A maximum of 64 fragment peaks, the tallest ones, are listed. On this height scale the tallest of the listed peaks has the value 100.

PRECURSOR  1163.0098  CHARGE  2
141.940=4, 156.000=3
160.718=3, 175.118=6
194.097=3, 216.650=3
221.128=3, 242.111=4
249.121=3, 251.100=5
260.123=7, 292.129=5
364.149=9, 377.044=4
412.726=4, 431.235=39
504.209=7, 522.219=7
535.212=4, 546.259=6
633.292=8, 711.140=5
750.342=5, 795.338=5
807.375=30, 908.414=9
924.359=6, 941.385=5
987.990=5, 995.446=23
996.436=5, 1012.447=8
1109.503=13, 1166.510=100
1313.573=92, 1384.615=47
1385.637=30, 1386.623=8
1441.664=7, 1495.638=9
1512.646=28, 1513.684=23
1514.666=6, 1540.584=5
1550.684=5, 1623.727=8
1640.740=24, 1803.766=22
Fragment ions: y_1+ +R (175.118) | y_4+ +GQA (431.235) | y_5+ +D (546.259) | y_7+ +GF (750.342) | y_8+ +G (807.375) | y_9+ +T (908.414) | y_10+ +S (995.446) | y_11+ +N (1109.503) | y_12+ +G (1166.510) | y_13+ +F (1313.573) | y_14+ +A (1384.615) | y_15+ +Q (1512.646) | y_16+ +Q (1640.740) | y_17+ +Y (1803.766) | b_3+ +SAT (260.123) | b_5+ +FD (522.219) | b_8+ +YQQ (941.385) | b_9+ +A (1012.447) | y_15-NH3+ (1495.638) | y_16-NH3+ (1623.727) | b_3-H2O+ (242.111) | b_5-H2O+ (504.209) | b_7-H2O+ (795.338) | b_8-NH3+ (924.359) | internal TF-CO (221.128) | internal TF (249.121) | internal YQ (292.129) | internal TFD (364.149) | internal DYQQ (535.212)
Proposed peptide: SATFDYQQAFGNSTGGFDGQAR
Certainty: confident
Precursor mass error: -1.9 ppm
Explained intensity: 80%
Source protein: RNA-binding protein 14 (RBM14, Q96PK6)
Location: 182-203
Organism: Homo sapiens
Precursor neutral mass: 2324.005 Da
Specificity: one end was not made by the enzyme

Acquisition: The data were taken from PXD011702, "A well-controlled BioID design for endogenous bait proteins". Species of origin: Homo sapiens. The sample: strain: HCT116; material: cells; treatment: doxorubicin and biotin; dose: doxorubicin 1 µM; biotin 50 µM; time: 24 h; medium: McCoy's 5A with dialyzed FBS; extract: streptavidin enrichment of biotinylated proteins. Digestion was done with trypsin. Acquisition was done on Q Exactive. Multiply charged fragments may be listed at their singly charged m/z, since the data were charge-deconvoluted.